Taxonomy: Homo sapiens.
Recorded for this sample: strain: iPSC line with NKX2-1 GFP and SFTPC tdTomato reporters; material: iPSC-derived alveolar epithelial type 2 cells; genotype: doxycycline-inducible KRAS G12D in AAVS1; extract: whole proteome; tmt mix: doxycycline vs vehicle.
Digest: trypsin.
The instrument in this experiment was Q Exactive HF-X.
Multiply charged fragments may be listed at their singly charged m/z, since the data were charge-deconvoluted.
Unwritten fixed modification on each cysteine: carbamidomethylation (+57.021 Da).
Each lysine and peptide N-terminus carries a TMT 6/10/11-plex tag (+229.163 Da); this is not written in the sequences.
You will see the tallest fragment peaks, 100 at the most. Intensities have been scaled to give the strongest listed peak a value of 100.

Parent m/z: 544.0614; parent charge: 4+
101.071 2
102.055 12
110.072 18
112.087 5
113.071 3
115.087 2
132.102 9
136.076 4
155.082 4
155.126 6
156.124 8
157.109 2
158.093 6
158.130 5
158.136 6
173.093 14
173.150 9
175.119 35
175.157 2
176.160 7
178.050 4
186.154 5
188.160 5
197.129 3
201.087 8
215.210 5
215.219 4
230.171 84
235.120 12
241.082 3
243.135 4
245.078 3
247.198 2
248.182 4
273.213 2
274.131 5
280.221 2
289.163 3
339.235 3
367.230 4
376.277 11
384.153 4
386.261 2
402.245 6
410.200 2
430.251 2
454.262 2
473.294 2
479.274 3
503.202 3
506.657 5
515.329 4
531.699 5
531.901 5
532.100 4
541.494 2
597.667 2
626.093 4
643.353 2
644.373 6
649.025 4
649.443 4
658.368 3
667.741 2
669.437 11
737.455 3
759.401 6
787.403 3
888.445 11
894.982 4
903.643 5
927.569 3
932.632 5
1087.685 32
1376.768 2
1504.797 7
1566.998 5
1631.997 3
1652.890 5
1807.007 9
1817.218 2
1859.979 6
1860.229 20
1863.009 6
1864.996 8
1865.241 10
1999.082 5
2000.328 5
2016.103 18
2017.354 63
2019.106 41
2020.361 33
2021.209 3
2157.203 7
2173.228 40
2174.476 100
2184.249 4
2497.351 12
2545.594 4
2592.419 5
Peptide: HSWGKTYGEHKR (90%)
Mods: only the fixed ones; Chemical formula: C90[13C]12H156N25[15N]3O24; Calculated monoisotopic mass: 2172.2161 Da; Cleavages seen: 4 of 11; Source protein: N-acetylneuraminate-9-phosphate synthase (NANS, Q9NR45); Residues: 75-86; Organism: Homo sapiens; Precursor neutral mass: 2172.216 Da; Residues whose order the peaks leave open: W3-E9, H10-K11
Matched peaks: 230.171 is intact tag | 2173.228 is prec | 175.119 is y1 | 110.072 is imm H | 102.055 is imm E | 669.437 is y3 | 1807.007 is y11 | 1504.797 is b9 | 158.093 is y1-17 | 112.087 is imm R-17 | 136.076 is imm Y | 367.230 is b1 | 339.235 is a1 | 157.109 is y1-18 | 454.262 is b2